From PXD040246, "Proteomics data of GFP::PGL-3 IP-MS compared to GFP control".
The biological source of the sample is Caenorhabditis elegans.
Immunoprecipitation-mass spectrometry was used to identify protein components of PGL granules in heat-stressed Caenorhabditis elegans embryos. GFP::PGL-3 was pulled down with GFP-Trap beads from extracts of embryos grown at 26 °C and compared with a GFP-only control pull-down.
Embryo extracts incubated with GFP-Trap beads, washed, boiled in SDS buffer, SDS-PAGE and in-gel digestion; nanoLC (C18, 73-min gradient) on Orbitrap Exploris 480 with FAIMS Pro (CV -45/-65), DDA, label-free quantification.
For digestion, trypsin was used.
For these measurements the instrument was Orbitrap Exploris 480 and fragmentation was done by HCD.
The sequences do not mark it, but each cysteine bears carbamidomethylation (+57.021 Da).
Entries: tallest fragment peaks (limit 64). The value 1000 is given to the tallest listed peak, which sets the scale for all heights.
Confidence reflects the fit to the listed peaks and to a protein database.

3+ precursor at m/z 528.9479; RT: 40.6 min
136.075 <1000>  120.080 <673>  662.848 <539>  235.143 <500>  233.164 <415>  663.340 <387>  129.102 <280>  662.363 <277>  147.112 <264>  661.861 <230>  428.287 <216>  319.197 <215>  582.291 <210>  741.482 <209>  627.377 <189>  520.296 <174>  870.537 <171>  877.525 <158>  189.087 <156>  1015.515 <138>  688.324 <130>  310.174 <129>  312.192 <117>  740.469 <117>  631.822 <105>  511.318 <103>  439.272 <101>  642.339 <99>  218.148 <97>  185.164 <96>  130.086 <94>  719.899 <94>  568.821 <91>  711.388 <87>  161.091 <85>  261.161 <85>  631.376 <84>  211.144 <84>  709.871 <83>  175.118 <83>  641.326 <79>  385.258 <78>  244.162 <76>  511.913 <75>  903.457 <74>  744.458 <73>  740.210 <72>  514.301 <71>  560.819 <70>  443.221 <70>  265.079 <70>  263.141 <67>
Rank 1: YVDASTAHILEIPR
Confidence: strong
Not ruled out: none close
PTMs: none; Calculated mass: 1583.8308 Da; Intensity explained: 33%; Bonds covered: 9 of 13; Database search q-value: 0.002; Source protein: Nucleoporin GLE1 (npp-26, Q9N572); Species: Caenorhabditis elegans; Observed mass: 1583.822 Da; Order not fixed by the main ion series: D3-A4, S5-A7, I12-P13
Labelled peaks:
mz,ion
136.075,immonium Y
175.118,y1
235.143,a2
263.141,b2
385.258,y3
439.272,y7++
514.301,y4
568.821,y10++
627.377,y5
661.861,y12++
662.363,y12++ isotope
711.388,y13++
740.469,y6
877.525,y7